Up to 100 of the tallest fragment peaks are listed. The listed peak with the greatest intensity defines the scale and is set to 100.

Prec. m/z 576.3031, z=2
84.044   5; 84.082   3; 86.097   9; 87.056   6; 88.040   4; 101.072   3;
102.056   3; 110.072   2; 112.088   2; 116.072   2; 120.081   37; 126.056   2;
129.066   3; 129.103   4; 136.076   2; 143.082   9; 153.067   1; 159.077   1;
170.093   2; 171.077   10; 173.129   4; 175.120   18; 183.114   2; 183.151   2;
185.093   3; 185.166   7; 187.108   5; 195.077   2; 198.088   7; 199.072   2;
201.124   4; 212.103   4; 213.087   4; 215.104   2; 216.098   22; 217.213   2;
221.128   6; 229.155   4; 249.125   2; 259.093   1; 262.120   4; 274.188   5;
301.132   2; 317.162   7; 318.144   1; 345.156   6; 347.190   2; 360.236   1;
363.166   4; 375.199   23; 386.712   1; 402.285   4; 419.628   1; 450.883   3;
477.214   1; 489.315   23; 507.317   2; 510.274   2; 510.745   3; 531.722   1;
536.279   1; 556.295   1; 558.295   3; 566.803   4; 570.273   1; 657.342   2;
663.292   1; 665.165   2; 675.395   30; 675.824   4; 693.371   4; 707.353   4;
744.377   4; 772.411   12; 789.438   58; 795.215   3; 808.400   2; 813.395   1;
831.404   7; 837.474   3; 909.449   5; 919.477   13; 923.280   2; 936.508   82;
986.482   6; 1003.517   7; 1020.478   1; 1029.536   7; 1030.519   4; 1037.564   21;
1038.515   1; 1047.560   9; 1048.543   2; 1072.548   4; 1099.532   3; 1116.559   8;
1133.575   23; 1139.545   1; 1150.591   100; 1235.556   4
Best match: NTFNWSKVR - secure, 99%
Formula: C52H78N16O14
Share of listed intensity explained: 49%
Backbone bonds with an ion: 8 of 8
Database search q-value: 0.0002
Protein match: FERM, ARHGEF and pleckstrin domain-containing protein 2 (FARP2, O94887)
Protein positions: 263-271
Taxon: Homo sapiens
Measured neutral mass: 1150.592 Da
Order not shown by the fragments: none
Ions assigned: Imm-K-NH3 84.082 | a1 87.056 | Imm-R-NH3 112.088 | Imm-F 120.081 | y1 175.120 | b2-H2O 198.088 | b2-NH3 199.072 | b2 216.098 | internal-TF-CO 221.128 | internal-TF 249.125 | internal-FN 262.120 | y2 274.188 | internal-NW 301.132 | b3-H2O 345.156 | b3 363.166 | y6-NH3^2 386.712 | y3 402.285 | b4 477.214 | y4 489.315 | y8-H2O^2 510.274 | b5 663.292 | y5 675.395 | y6-NH3 772.411 | y6 789.438 | y7-NH3 919.477 | y7 936.508 | y8 1037.564

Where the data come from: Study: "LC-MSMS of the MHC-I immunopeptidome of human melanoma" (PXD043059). This one is from Homo sapiens. Sample details: extract: MHC class I immunoprecipitated peptides. The experiment did not involve protease digestion of the sample. Data acquired on orbitrap.